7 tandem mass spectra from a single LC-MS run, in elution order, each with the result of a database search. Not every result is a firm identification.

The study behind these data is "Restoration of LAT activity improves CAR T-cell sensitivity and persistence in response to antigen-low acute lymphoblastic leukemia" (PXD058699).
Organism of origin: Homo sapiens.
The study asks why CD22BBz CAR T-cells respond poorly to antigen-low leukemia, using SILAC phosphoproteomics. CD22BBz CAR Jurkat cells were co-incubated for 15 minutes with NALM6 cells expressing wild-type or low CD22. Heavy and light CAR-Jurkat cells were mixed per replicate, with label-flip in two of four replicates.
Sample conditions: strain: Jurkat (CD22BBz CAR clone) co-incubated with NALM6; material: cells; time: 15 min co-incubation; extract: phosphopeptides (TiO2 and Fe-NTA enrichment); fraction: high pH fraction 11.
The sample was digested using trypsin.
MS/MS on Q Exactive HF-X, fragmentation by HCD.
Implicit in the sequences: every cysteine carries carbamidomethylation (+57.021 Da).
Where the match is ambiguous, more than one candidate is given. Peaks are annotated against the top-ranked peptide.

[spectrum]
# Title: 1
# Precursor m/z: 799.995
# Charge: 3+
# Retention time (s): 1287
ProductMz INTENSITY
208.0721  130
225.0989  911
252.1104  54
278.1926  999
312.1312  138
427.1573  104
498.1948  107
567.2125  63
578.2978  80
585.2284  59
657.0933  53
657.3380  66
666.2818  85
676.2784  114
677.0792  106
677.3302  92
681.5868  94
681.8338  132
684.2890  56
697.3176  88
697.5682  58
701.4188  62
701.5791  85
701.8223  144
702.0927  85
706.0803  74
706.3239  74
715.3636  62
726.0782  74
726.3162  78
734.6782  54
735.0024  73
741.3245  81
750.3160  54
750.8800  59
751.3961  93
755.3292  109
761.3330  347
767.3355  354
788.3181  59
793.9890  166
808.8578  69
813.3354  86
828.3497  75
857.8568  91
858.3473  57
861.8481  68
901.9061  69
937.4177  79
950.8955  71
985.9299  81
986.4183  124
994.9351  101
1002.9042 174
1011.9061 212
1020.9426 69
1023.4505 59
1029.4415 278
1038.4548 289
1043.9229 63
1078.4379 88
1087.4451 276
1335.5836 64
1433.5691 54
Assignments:
ion	m/z
y2 +PR[Label:13C(6)]	278.1926
y6	676.2784
y7 +H	813.3354
y13	1433.5691
y18²⁺	950.8955
y19²⁺ +A	986.4183
y20²⁺ +D	1043.9229
y21²⁺ +S	1087.4451
b2 +SH	225.0989
b3 +S	312.1312
b4 +D	427.1573
b5 +A	498.1948
b6 +S	585.2284
b7 +V	684.2890
b8 +G	741.3245
b9 +S	828.3497
b17²⁺	861.8481
y6-H3PO4	578.2978
y7-H3PO4	715.3636
y13-H3PO4	1335.5836
y16-H3PO4²⁺	808.8578
y18-H3PO4²⁺	901.9061
y19-H3PO4²⁺	937.4177
y20-H3PO4²⁺	994.9351
y21-H3PO4²⁺	1038.4548
y21-H2O²⁺	1078.4379
b6-H2O	567.2125
b7-H2O	666.2818
b21-H3PO4²⁺	1011.9061
precursor-H3PO4³⁺	767.3355
precursor-H2O³⁺	793.9890
Candidate peptides:
- SHSDASVGSHSSTESEHGSSS[Phospho]PR[Label:13C(6)]: 90%
Species: Homo sapiens
Neutral mass: 2396.963 Da

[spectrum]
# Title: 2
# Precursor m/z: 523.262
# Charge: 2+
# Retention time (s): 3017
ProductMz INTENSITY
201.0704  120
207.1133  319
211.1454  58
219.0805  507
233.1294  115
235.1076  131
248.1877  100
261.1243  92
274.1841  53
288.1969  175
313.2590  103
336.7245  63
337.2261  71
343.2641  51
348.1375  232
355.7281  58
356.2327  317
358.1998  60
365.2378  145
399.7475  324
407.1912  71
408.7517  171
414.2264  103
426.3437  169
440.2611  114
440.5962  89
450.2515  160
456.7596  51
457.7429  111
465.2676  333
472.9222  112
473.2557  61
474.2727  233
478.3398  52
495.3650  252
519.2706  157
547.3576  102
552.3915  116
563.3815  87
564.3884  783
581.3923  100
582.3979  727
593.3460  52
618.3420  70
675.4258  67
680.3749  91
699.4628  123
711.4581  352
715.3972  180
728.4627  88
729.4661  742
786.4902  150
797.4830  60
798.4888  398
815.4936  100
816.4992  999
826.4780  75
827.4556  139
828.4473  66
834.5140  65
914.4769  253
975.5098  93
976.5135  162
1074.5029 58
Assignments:
ion	m/z
y2 +K[Label:2H(4)]R[Label:13C(6)]	313.2590
y3 +L	426.3437
y4 +S[Phospho]	593.3460
y5 +S	680.3749
y6²⁺ +F	414.2264
y7 +S	914.4769
y7²⁺	457.7429
b2 +MS	219.0805
y4-H3PO4	495.3650
y4-H3PO4²⁺	248.1877
y5-H3PO4	582.3979
y6-H3PO4	729.4661
y6-H3PO4²⁺	365.2378
y7-H3PO4	816.4992
y7-H3PO4²⁺	408.7517
b2-H2O	201.0704
b3-H2O	348.1375
precursor-H3PO4²⁺	474.2727
int(SF-CO)	207.1133
int(SF)	235.1076
Candidate peptides:
- MSFSS[Phospho]LK[Label:2H(4)]R[Label:13C(6)]: 99%
Species: Homo sapiens
Neutral mass: 1044.509 Da

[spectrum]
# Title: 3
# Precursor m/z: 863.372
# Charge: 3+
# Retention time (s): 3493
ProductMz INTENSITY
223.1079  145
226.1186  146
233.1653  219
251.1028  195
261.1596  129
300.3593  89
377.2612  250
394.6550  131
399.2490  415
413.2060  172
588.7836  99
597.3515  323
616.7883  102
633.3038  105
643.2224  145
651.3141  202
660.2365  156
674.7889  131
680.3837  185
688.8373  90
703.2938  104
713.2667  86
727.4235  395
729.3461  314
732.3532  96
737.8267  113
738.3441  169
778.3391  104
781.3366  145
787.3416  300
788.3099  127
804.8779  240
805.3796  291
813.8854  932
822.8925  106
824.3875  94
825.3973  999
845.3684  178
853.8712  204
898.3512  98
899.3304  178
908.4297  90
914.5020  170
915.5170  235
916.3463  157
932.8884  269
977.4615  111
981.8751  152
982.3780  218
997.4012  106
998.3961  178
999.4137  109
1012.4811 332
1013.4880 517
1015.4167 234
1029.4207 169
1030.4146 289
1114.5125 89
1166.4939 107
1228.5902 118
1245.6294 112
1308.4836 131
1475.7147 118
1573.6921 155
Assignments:
ion	m/z
y3 +PVR[Label:13C(6)]	377.2612
y7	825.3973
y7²⁺	413.2060
y12²⁺	674.7889
y13²⁺ +G	703.2938
y15 +PA	1573.6921
y15²⁺	787.3416
b6	660.2365
b7 +Q	788.3099
b8 +Q	916.3463
b9 +V	1015.4167
y7-H3PO4	727.4235
y8-H3PO4	908.4297
y15-H3PO4	1475.7147
y15-H3PO4²⁺	738.3441
y15-H2O²⁺	778.3391
b6-NH3	643.2224
b8-H2O	898.3512
b8-NH3	899.3304
b9-H2O	997.4012
b9-NH3	998.3961
b11-NH3	1166.4939
int(PAG)	226.1186
Candidate peptides:
- QENCGAQQVPAGPGTST[Phospho]PPSS[Phospho]PVR[Label:13C(6)]: 45%
- QENCGAQQVPAGPGT[Phospho]STPPSS[Phospho]PVR[Label:13C(6)]: 20%
- QENCGAQQVPAGPGTST[Phospho]PPS[Phospho]SPVR[Label:13C(6)]: 10%
- QENCGAQQVPAGPGTS[Phospho]TPPSS[Phospho]PVR[Label:13C(6)]: 5%
Positional isomers that this scan does not fully resolve.
Neutral mass: 2587.094 Da

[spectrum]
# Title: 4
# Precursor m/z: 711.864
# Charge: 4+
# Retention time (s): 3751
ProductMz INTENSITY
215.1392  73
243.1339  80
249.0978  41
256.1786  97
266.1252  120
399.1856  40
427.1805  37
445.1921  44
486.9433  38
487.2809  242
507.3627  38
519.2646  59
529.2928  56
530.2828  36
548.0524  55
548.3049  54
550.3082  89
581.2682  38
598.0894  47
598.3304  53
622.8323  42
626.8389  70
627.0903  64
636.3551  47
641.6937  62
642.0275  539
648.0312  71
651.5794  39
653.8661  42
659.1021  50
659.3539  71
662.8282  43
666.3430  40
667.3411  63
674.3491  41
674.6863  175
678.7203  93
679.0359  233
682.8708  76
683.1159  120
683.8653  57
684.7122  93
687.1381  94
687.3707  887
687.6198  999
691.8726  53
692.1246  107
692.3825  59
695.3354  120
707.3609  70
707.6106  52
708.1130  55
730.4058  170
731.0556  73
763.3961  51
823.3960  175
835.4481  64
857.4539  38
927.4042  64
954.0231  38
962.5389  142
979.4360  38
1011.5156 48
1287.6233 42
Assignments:
ion	m/z
y4²⁺	256.1786
y10²⁺	550.3082
y13³⁺ +PTR[Label:13C(6)]	487.2809
y18²⁺	1011.5156
y18³⁺	674.6863
b2 +LE	243.1339
b4 +DS	445.1921
b6 +LH	695.3354
b7 +Q	823.3960
y18-H3PO4²⁺	962.5389
b4-H2O	427.1805
b12-H3PO4	1287.6233
a2	215.1392
a6	667.3411
precursor-H3PO4⁴⁺	687.3707
precursor-H2O⁴⁺	707.3609
precursor-NH3⁴⁺	707.6106
precursor-H3PO4⁴⁺ M+1	687.6198
Candidate peptides:
- LEDSLHQPLQGS[Phospho]PTR[Label:13C(6)]PASAFDR[Label:13C(6)]PAR[Label:13C(6)]: 90%
Species: Homo sapiens
Neutral mass: 2843.427 Da

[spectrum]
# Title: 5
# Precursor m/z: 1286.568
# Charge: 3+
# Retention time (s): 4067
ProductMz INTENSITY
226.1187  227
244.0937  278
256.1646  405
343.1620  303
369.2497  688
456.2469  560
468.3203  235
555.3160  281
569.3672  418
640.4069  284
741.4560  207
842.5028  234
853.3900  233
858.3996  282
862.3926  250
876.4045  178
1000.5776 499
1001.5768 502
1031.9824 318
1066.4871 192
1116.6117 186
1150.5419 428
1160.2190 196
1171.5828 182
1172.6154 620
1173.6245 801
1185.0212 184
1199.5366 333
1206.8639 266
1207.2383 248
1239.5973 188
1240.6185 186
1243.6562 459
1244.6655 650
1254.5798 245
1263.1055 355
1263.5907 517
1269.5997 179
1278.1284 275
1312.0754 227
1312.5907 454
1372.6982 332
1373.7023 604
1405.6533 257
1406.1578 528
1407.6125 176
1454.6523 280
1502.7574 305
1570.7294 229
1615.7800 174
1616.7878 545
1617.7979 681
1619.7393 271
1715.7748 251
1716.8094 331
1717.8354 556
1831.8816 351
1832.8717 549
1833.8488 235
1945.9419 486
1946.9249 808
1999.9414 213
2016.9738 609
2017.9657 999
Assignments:
ion	m/z
y9	1066.4871
y16²⁺	876.4045
y19²⁺ +PDV	1031.9824
y22²⁺ +PAS[Phospho]	1199.5366
y24²⁺ +PQ	1312.0754
y27²⁺ +PST	1454.6523
y17-H2O	1832.8717
y17-NH3	1833.8488
y22-H3PO4²⁺	1150.5419
y24-H3PO4²⁺	1263.1055
y27-H3PO4²⁺	1405.6533
y27-H3PO4²⁺ M+1	1406.1578
Candidate peptides:
- TT[Phospho]PQLGSANPSTPQPAS[Phospho]PDVSSSHSLSEYSHGQSPR[Label:13C(6)]: 30%
- T[Phospho]TPQLGSANPSTPQPAS[Phospho]PDVSSSHSLSEYSHGQSPR[Label:13C(6)]: 15%
- TTPQLGS[Phospho]ANPSTPQPAS[Phospho]PDVSSSHSLSEYSHGQSPR[Label:13C(6)]: 10%
Positional isomers that this scan does not fully resolve.
Neutral mass: 3856.682 Da

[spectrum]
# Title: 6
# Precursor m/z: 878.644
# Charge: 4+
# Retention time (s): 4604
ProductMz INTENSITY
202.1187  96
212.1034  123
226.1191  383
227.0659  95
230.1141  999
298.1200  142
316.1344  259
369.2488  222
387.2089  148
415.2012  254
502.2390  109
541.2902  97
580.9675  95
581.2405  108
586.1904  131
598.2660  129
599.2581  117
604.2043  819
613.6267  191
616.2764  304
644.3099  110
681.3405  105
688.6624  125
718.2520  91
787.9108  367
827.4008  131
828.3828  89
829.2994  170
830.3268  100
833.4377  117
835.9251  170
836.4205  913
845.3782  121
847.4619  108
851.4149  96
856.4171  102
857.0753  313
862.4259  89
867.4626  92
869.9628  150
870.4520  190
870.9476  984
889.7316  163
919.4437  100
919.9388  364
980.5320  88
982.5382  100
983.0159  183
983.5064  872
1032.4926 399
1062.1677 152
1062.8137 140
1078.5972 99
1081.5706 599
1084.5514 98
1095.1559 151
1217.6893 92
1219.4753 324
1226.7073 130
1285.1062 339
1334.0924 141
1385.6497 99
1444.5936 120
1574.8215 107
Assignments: -
Candidate peptides: unassigned
Neutral mass: 3510.547 Da

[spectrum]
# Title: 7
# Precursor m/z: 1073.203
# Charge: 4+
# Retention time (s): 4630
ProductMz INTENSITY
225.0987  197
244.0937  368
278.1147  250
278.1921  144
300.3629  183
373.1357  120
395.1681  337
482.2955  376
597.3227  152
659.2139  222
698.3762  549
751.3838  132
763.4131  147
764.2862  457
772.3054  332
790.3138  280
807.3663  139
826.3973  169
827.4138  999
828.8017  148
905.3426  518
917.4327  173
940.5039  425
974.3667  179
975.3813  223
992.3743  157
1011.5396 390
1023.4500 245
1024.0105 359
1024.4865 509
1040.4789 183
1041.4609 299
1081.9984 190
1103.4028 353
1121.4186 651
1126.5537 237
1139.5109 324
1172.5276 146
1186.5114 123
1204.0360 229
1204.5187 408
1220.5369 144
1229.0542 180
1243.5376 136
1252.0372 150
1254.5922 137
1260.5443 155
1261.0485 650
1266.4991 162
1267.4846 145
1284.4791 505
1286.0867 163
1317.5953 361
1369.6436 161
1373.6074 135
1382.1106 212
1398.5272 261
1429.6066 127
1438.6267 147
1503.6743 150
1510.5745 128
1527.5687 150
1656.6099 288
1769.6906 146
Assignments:
ion	m/z
y4	482.2955
y5 +D	597.3227
y6 +T	698.3762
y7 +E	827.4138
y8 +I	940.5039
y9 +A	1011.5396
y10 +D	1126.5537
y12 +DQ	1369.6436
y13²⁺ +K[Label:2H(4)]	751.3838
y18²⁺	1024.4865
y19²⁺ +D	1081.9984
y20²⁺ +D	1139.5109
y21²⁺ +E	1204.0360
y22²⁺ +N	1261.0485
y23²⁺ +L	1317.5953
y24²⁺ +E	1382.1106
y26²⁺ +NE	1503.6743
b2 +HS	225.0987
b7	790.3138
b8 +D	905.3426
b9 +S	992.3743
b10 +E	1121.4186
b11 +Y	1284.4791
b12 +N	1398.5272
b13 +E	1527.5687
b13²⁺	764.2862
b14 +E	1656.6099
b14²⁺	828.8017
b15 +L	1769.6906
y7-CH4SO	763.4131
y22-CH4SO²⁺	1229.0542
y22-H2O²⁺	1252.0372
y24-NH3²⁺	1373.6074
b4-H3PO4	395.1681
b6-H2O	659.2139
b7-H2O	772.3054
b8-H3PO4	807.3663
b10-H3PO4	1023.4500
b10-H2O	1103.4028
b11-H3PO4	1186.5114
int(NE)	244.0937
int(YN)	278.1147
int(NEE)	373.1357
Candidate peptides:
- HSTS[Phospho]PSLDSEYNEELNEDDSQSDEK[Label:2H(4)]DQDAIETDAM[Oxidation]IK[Label:2H(4)]: 80%
- HST[Phospho]SPSLDSEYNEELNEDDSQSDEK[Label:2H(4)]DQDAIETDAM[Oxidation]IK[Label:2H(4)]: 15%
Positional isomers that this scan does not fully resolve.
Species: Homo sapiens
Neutral mass: 4288.783 Da